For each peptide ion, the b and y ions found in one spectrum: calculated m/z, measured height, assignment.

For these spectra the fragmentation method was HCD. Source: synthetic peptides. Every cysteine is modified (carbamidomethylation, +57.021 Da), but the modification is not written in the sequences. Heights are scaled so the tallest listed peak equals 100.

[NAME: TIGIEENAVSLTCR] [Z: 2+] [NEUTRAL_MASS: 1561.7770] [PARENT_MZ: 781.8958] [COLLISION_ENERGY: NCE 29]
# m/e,I (%),label
175.119,65.9,y(1)
215.139,83.2,b(2)
272.160,81.6,b(3)
335.150,12.8,y(2)
385.245,8.8,b(4)
436.197,31.3,y(3)
549.281,18.7,y(4)
636.313,93.2,y(5)
731.372,17.4,y(13)^2+
735.382,64.7,y(6)
806.419,46.0,y(7)
920.462,79.0,y(8)
927.478,74.9,b(9)
1049.504,57.7,y(9)
1178.547,100.0,y(10)
1348.653,76.5,y(12)

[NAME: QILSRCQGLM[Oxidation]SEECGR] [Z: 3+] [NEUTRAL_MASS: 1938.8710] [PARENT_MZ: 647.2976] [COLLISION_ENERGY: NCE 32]
# m/e,I (%),label
175.119,17.3,y(1)
232.140,10.8,y(2)
242.150,17.3,b(2)
379.703,5.3,b(6)^2+
392.171,25.9,y(3)
442.665,7.0,y(7)^2+
472.243,4.1,b(8)^2+
521.214,37.1,y(4)
598.367,3.1,b(5)
650.256,28.7,y(5)
737.288,86.3,y(6)
749.813,7.5,y(12)^2+
758.398,3.7,b(6)
793.329,40.4,y(13)^2+
849.871,100.0,y(14)^2+
884.324,33.3,y(7)
886.456,3.2,b(7)
906.414,11.3,y(15)^2+
943.478,5.3,b(8)
1054.429,4.2,y(9)

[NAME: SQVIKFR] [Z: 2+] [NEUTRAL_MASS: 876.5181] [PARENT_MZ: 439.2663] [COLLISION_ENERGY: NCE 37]
# m/e,I (%),label
175.119,36.5,y(1)
216.098,100.0,b(2)
282.187,3.5,y(4)^2+
315.166,11.2,b(3)
322.187,25.3,y(2)
331.721,2.7,y(5)^2+
450.282,55.3,y(3)
563.366,86.4,y(4)
662.435,91.7,y(5)
703.414,0.3,b(6)
790.493,1.5,y(6)

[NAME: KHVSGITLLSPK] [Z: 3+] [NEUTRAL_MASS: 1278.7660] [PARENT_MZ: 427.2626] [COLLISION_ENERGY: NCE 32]
# m/e,I (%),label
147.113,18.0,y(1)
222.644,1.2,y(4)^2+
226.634,0.5,b(4)^2+
244.166,100.0,y(2)
255.145,3.1,b(5)^2+
266.161,11.3,b(2)
279.186,2.3,y(5)^2+
311.687,2.9,b(6)^2+
329.710,1.7,y(6)^2+
331.198,56.4,y(3)
362.211,3.5,b(7)^2+
365.230,6.9,b(3)
418.753,1.1,b(8)^2+
444.282,51.9,y(4)
452.262,2.8,b(4)
509.283,24.9,b(5)
557.366,32.4,y(5)
567.338,1.8,b(11)^2+
622.367,20.5,b(6)
658.413,37.9,y(6)
723.415,10.2,b(7)
771.497,0.5,y(7)
828.519,1.1,y(8)
836.499,3.0,b(8)
915.551,0.5,y(9)
949.583,0.4,b(9)

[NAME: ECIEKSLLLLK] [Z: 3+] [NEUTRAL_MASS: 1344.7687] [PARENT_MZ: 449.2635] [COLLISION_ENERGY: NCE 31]
# m/e,I (%),label
147.113,89.8,y(1)
187.144,2.9,y(3)^2+
243.686,6.6,y(4)^2+
260.197,100.0,y(2)
290.081,17.3,b(2)
300.228,1.1,y(5)^2+
373.281,79.2,y(3)
403.165,6.2,b(3)
407.792,22.8,y(7)^2+
472.313,11.4,y(8)^2+
486.365,98.2,y(4)
528.855,26.4,y(9)^2+
532.207,1.2,b(4)
599.449,24.9,y(5)
608.870,8.9,y(10)^2+
660.302,0.9,b(5)
686.481,68.2,y(6)
747.334,4.4,b(6)
814.576,27.5,y(7)
860.418,3.1,b(7)
943.619,15.3,y(8)
973.502,1.1,b(8)

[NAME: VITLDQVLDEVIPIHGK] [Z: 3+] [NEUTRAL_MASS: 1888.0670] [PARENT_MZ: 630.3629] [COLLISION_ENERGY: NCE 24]
# m/e,I (%),label
147.113,0.6,y(1)
204.134,4.1,y(2)
213.160,46.3,b(2)
276.169,3.2,y(5)^2+
314.207,7.9,b(3)
332.711,2.5,y(6)^2+
341.193,3.5,y(3)
382.245,0.7,y(7)^2+
427.292,1.1,b(4)
446.766,1.2,y(8)^2+
454.277,0.4,y(4)
504.280,2.4,y(9)^2+
542.318,1.3,b(5)
551.330,34.8,y(5)
560.822,2.6,y(10)^2+
610.356,1.6,y(11)^2+
664.414,9.6,y(6)
670.377,3.9,b(6)
674.385,2.9,y(12)^2+
731.899,12.2,y(13)^2+
763.482,3.2,y(7)
769.445,3.3,b(7)
788.441,11.0,y(14)^2+
838.965,100.0,y(15)^2+
882.529,1.0,b(8)
892.525,2.2,y(8)
895.507,5.5,y(16)^2+
997.556,0.7,b(9)
1007.552,4.3,y(9)
1120.636,3.1,y(10)
1126.599,5.0,b(10)
1219.704,0.7,y(11)
1225.667,1.3,b(11)

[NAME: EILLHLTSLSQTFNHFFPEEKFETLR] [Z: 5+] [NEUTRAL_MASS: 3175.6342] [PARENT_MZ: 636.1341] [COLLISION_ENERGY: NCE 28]
# m/e,I (%),label
175.119,9.7,y(1)
243.134,100.0,b(2)
303.684,8.3,b(5)^2+
333.184,7.9,y(5)^2+
356.218,9.3,b(3)
360.226,7.4,b(6)^2+
389.251,8.9,y(3)
397.232,19.1,y(6)^2+
410.750,4.5,b(7)^2+
454.266,4.7,b(8)^2+
461.753,45.3,y(7)^2+
518.293,16.9,y(4)
527.268,14.4,y(12)^3+
565.283,6.7,y(13)^3+
574.801,38.1,y(9)^2+
606.361,20.7,b(5)
614.305,17.2,y(14)^3+
647.988,37.2,y(15)^3+
648.335,73.5,y(10)^2+
665.362,48.4,y(5)
690.674,12.2,y(16)^3+
719.685,95.7,y(17)^3+
721.869,12.7,y(11)^2+
752.388,8.6,b(19)^3+
757.380,19.7,y(18)^3+
786.390,41.0,y(19)^3+
793.457,8.8,y(6)
820.073,38.6,y(20)^3+
847.420,20.6,y(13)^2+
857.767,24.2,y(21)^3+
903.454,13.7,y(22)^3+
907.525,12.2,b(8)
920.954,12.0,y(14)^2+
922.499,8.8,y(7)
941.497,7.0,b(16)^2+
971.478,16.6,y(15)^2+
1015.031,12.0,b(17)^2+
1035.508,6.7,y(16)^2+
1079.024,15.0,y(17)^2+
1148.595,11.1,y(9)
1179.082,5.4,y(19)^2+

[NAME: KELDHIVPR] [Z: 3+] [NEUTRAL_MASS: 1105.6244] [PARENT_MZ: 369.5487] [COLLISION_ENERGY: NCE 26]
# m/e,I (%),label
136.589,0.5,y(2)^2+
175.119,14.4,y(1)
186.124,0.7,y(3)^2+
242.666,3.5,y(4)^2+
258.145,0.9,b(2)
272.172,57.1,y(2)
311.195,34.1,y(5)^2+
312.161,20.5,b(5)^2+
368.703,21.0,b(6)^2+
368.709,21.0,y(6)^2+
371.240,100.0,y(3)
418.237,2.0,b(7)^2+
425.251,27.1,y(7)^2+
484.324,51.6,y(4)
486.256,10.9,b(4)
489.772,64.7,y(8)^2+
621.383,3.7,y(5)
623.315,21.9,b(5)
736.399,4.9,b(6)
736.410,4.9,y(6)
835.467,0.3,b(7)